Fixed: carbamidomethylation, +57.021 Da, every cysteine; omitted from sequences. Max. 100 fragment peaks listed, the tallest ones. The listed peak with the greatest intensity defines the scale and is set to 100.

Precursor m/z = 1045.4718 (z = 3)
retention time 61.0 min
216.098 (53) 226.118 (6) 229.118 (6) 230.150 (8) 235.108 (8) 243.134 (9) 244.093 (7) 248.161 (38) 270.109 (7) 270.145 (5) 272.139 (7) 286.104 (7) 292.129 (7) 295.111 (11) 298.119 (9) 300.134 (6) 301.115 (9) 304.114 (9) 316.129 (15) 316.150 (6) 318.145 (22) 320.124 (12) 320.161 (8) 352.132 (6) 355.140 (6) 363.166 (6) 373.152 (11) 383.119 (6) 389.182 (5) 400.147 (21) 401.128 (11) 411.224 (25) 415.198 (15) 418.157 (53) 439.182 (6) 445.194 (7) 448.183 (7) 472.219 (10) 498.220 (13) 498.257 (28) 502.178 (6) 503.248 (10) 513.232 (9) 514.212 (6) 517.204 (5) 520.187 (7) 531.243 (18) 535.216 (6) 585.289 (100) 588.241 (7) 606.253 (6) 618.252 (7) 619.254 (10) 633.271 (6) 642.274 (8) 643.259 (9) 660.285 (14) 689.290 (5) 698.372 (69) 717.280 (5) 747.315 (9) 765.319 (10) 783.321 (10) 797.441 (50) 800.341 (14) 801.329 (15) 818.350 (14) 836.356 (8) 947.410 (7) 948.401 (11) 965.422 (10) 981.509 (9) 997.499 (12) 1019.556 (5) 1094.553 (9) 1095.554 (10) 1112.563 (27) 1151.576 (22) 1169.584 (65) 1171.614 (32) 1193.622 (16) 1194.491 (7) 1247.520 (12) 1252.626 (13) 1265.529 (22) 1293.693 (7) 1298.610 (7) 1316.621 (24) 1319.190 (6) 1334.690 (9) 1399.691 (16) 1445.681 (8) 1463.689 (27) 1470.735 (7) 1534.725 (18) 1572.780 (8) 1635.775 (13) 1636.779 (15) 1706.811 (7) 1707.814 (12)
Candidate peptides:
* NTSDIESAFGDGAYATAFM(+15.99)GPW(+31.99)VISSYTK, fairly confident
Modified residues: oxidation on M19 and dioxidation on W22 | Chemical formula: C139H200N32O49S | Calculated monoisotopic mass: 3133.3863 Da | Precursor error: +2.3 ppm | Explained intensity: 82% | Bond coverage: 22 of 28 | Order not shown by the fragments: N1-T2, S3-D4, G10-G12, P21-W22, T28-K29
Matched peaks: 216.098: b2; 229.118: internal-DI; 230.150: y2-H2O; 235.108: internal-AY; 243.134: internal-IE; 244.093: internal-DGA; 248.161: y2; 286.104: b3-NH3; 292.129: internal-GAY; 295.111: internal-FM(+15.99); 301.115: internal-GDGA; 304.114: internal-TSD; 316.129: internal-PW(+31.99); 316.150: internal-SDI; 318.145: internal-W(+31.99)V; 320.124: internal-FGD; 320.161: internal-TAF; 352.132: internal-FM(+15.99)G; 363.166: internal-SAFG; 373.152: internal-GPW(+31.99); 400.147: b4-H2O; 401.128: b4-NH3; 411.224: y3; 415.198: internal-PW(+31.99)V; 418.157: b4; 439.182: internal-SSYT; 445.194: internal-SDIE; 472.219: internal-GPW(+31.99)V; 498.257: y4; 503.248: a5; 513.232: b5-H2O; 514.212: b5-NH3; 520.187: internal-M(+15.99)GPW(+31.99); 531.243: b5; 585.289: y5; 642.274: b6-H2O; 643.259: b6-NH3; 660.285: b6; 698.372: y6; 747.315: b7; 797.441: y7; 800.341: b8-H2O; 801.329: b8-NH3; 818.350: b8; 947.410: b9-H2O; 948.401: b9-NH3; 965.422: b9; 997.499: y8-H2O; 1094.553: y9-H2O; 1095.554: y9-H2O M+1; 1112.563: y9; 1151.576: y10-H2O; 1169.584: y10; 1194.491: b12; 1247.520: b13-H2O; 1252.626: y11-CH4SO; 1265.529: b13; 1298.610: y11-H2O; 1316.621: y11; 1399.691: y12-CH4SO; 1445.681: y12-H2O; 1463.689: y12; 1470.735: y13-CH4SO; 1534.725: y13; 1635.775: y14; 1636.779: y14 M+1; 1706.811: y15; 1707.814: y15 M+1

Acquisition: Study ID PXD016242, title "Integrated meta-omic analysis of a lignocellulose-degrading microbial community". Conditions of this sample: organism: SEM1b microbial consortium (Ruminiclostridium thermocellum, Coprothermobacter proteolyticus, Methanothermobacter thermautotrophicus and others); material: cells from culture; medium: spruce cellulose medium; time: 23 h. The digestion used trypsin. Instrument: Q Exactive (fragmentation by HCD).